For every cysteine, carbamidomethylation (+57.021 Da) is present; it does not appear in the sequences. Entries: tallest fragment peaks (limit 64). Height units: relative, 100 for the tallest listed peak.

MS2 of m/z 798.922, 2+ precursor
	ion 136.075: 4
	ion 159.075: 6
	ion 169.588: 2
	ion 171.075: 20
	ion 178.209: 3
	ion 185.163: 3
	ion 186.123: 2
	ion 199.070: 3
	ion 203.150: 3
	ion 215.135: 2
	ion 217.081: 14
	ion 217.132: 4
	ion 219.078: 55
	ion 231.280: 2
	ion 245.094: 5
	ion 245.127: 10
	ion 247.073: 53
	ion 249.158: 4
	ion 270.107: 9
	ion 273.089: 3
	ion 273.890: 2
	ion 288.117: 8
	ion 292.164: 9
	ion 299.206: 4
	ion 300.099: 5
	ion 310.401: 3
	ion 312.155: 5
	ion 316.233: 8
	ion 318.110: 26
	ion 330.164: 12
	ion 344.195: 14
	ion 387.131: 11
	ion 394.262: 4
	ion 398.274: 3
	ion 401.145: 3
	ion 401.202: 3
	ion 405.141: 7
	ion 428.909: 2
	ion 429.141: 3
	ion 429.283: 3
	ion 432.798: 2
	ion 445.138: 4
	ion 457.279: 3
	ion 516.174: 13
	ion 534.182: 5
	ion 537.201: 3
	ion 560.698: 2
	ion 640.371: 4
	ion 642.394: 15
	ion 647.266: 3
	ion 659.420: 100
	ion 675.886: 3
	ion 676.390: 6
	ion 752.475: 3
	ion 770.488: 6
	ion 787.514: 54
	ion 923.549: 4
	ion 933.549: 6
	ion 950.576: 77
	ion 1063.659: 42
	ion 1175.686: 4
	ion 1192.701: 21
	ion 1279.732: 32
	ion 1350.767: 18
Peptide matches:
  DMASELYKPFVIR[Dimethyl], high
Modifications: dimethylation on R13; Chemical formula: C74H117N17O20S; Monoisotopic mass: 1595.8382 Da; Cleavages seen: 9 of 12; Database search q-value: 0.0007; Source protein: DNA-directed RNA polymerase subunit beta' (rpoC, A5FIJ4); Location: 392-404; Protein's organism: Flavobacterium johnsoniae; Observed mass: 1595.829 Da
Fragment matches: 136.075 Y immonium | 159.075 AS internal | 186.123 y1-NH3 | 199.070 SE-H2O internal | 203.150 y1 | 217.081 SE internal | 217.132 PF-CO internal | 219.078 a2 | 245.127 PF internal | 247.073 b2 | 270.107 ASE-H2O internal | 288.117 ASE internal | 292.164 YK internal | 299.206 y2-NH3 | 300.099 b3-H2O | 312.155 SEL-H2O internal | 316.233 y2 | 318.110 b3 | 330.164 SEL internal | 344.195 PFV internal | 387.131 b4-H2O | 394.262 y6++ | 398.274 y3-NH3 | 401.202 ASEL internal | 405.141 b4 | 457.279 PFVI internal | 516.174 b5-H2O | 534.182 b5 | 640.371 y10++ | 642.394 y5-NH3 | 647.266 b6 | 659.420 y5 | 675.886 y11++ | 770.488 y6-NH3 | 787.514 y6 | 933.549 y7-NH3 | 950.576 y7 | 1063.659 y8 | 1192.701 y9 | 1279.732 y10 | 1350.767 y11

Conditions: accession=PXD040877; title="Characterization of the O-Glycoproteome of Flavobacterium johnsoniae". Organism(s): Flavobacterium johnsoniae UW101. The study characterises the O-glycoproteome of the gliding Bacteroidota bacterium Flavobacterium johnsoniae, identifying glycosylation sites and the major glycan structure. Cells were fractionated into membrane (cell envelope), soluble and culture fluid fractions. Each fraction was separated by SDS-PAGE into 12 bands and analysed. Sample conditions: strain: UW101; material: soluble fraction; extract: SDS-PAGE gel bands, trypsin digest. Proteins were proteolysed with trypsin. Source instrument: Orbitrap Fusion Lumos.